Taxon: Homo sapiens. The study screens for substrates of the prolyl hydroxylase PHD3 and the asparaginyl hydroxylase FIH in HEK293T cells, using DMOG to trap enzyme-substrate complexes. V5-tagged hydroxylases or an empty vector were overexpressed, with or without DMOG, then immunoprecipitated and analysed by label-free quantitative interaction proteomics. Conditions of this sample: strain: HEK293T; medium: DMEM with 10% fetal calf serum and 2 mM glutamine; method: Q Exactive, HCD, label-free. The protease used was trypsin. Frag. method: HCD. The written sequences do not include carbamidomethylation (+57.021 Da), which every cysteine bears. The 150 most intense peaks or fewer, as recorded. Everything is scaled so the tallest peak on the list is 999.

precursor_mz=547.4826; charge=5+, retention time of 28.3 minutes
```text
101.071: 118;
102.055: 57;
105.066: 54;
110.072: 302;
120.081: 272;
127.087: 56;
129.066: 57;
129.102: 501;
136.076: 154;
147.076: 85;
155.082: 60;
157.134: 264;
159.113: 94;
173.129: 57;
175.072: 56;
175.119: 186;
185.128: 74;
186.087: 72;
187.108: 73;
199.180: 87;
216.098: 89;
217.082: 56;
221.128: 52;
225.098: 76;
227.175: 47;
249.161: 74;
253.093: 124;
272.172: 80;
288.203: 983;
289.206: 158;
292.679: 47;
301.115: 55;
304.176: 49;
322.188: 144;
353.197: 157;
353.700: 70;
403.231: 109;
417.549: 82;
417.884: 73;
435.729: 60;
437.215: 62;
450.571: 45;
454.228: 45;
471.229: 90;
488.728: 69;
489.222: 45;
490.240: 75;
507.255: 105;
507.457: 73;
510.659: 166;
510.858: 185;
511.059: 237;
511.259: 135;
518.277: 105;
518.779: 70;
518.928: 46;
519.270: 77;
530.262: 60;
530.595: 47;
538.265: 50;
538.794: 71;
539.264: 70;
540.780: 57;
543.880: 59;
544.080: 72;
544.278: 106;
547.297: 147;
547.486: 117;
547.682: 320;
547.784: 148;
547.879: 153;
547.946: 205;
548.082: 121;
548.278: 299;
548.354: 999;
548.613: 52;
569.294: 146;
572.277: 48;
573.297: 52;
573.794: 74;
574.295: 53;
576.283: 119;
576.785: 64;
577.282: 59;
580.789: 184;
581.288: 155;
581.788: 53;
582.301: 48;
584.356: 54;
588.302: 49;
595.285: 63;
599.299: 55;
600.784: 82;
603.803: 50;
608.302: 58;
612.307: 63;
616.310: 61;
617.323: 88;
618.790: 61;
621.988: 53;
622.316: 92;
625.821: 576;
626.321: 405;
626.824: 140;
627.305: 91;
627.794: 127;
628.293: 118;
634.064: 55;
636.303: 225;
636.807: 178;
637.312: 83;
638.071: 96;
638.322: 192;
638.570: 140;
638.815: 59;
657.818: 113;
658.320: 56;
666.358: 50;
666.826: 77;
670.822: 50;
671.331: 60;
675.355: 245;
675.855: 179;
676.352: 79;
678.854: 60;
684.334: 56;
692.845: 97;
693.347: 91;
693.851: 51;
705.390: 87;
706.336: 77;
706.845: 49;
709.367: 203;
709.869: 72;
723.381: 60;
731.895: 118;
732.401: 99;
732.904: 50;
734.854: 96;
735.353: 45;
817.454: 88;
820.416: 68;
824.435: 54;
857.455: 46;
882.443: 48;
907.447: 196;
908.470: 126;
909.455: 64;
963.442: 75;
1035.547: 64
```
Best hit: ALHDTGKFTDGQLVSQKSDSSKDIR - 0.99
Monoisotopic mass: 2732.3729 Da
Precursor mass error: +1.3 ppm
Bond coverage: 21 of 24
Source protein: Egl nine homolog 1 (EGLN1, Q9GZT9)
Location: 228-252
Taxon: Homo sapiens
Order not shown by the fragments: A1-L2, S20-K22
Ions assigned: 101.071 is Imm-Q, 110.072 is Imm-H, 120.081 is Imm-F, 147.076 is SS-CO internal, 157.134 is a2+, 159.113 is VS-CO internal, 175.072 is SS internal, 175.119 is y1+, 185.128 is b2+, 186.087 is GQ internal, 187.108 is VS internal, 216.098 is SQ internal, 217.082 is DT internal, 225.098 is HD-CO internal, 253.093 is HD internal, 288.203 is y2+, 289.206 is y2+ 13C, 301.115 is DGQ internal, 304.176 is b3-H2O+, 322.188 is b3+, 353.197 is y6++, 353.700 is y6++ 13C, 403.231 is y3+, 417.549 is y11+++, 417.884 is y11+++ 13C, 435.729 is b8++, 437.215 is b4+, 450.571 is y12+++, 454.228 is y8++, 510.659 is y23^5, 510.858 is y23^5 13C, 511.059 is y23^5 13C2, 511.259 is y23^5 13C3, 518.277 is y9++, 518.779 is y9++ 13C, 538.265 is b5+, 543.880 is precursor-H2O^5, 544.080 is precursor-NH3^5, 544.278 is precursor-NH3^5 13C, 547.486 is precursor^5, 547.682 is precursor^5 13C, 547.879 is precursor^5 13C2, 548.082 is precursor^5 13C3, 572.277 is b11++, 573.297 is y10-H2O++, 573.794 is y10-NH3++, 574.295 is y10-NH3++ 13C, 582.301 is y10++, 588.302 is y16+++, 595.285 is b6+, 621.988 is y17+++, 625.821 is y11++, 626.321 is y11++ 13C, 626.824 is y11++ 13C2, 627.305 is b12-H2O++, 627.794 is b12-NH3++, 628.293 is b12-NH3++ 13C, 636.303 is b12++, 636.807 is b12++ 13C, 637.312 is b12++ 13C2, 666.358 is y12-H2O++, 675.355 is y12++, 675.855 is y12++ 13C, 676.352 is y12++ 13C2, 684.334 is b13-NH3++, 692.845 is b13++, 693.347 is b13++ 13C, 693.851 is b13++ 13C2, 705.390 is y6+, 723.381 is b7+, 731.895 is y13++, 732.401 is y13++ 13C, 732.904 is y13++ 13C2, 820.416 is y7+, 824.435 is y15++, 907.447 is y8+, 1035.547 is y9+